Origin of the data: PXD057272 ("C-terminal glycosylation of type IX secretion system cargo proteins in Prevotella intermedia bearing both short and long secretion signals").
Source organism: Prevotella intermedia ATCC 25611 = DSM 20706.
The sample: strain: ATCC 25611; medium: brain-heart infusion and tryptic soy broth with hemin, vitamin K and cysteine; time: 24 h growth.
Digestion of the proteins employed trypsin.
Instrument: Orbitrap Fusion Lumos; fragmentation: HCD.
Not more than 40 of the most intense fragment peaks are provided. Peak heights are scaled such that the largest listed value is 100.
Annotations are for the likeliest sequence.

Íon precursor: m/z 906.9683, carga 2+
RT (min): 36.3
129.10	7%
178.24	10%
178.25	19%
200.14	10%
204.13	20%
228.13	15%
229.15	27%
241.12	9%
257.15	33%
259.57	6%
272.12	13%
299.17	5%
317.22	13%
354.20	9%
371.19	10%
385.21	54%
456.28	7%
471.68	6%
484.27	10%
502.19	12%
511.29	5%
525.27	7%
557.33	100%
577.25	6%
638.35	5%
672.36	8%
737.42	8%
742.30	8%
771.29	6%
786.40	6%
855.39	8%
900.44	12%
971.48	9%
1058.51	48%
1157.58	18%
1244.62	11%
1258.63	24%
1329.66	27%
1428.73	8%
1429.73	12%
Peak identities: y2 +GK at 204.13, y3 +I at 317.22, y5 +PE(+14.02) at 557.33, y6 +D at 672.36, y7 +N at 786.40, y8 +N at 900.44, y9 +A at 971.48, y10 +S at 1058.51, y11 +V at 1157.58, y12 +T at 1258.63, y13 +A at 1329.66, y14 +V at 1428.73, b2 +IE(+14.02) at 257.15, b3 +Q at 385.21, b4 +V at 484.27, y1-H2O at 129.10, b6-H2O at 638.35, b7-H2O at 737.42, a2 at 229.15, a4 at 456.28, internal QV-CO at 200.14, internal QV at 228.13, internal PE(+14.02) at 241.12, internal E(+14.02)Q at 272.12, internal QVA at 299.17, internal PE(+14.02)I at 354.20, internal E(+14.02)QV at 371.19, y14+i at 1429.73
Candidate peptides:
* IE(+14.02)QVATVSANNDPE(+14.02)IGK, 90%
Modifications: methylation on E2 and methylation on E14
Theoretical neutral mass: 1811.9265 Da
Error: -2.5 ppm
Intensity explained: 84%
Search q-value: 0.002
Neutral mass: 1811.922 Da
Order not shown by the fragments: I1-E2, P13-E14, G16-K17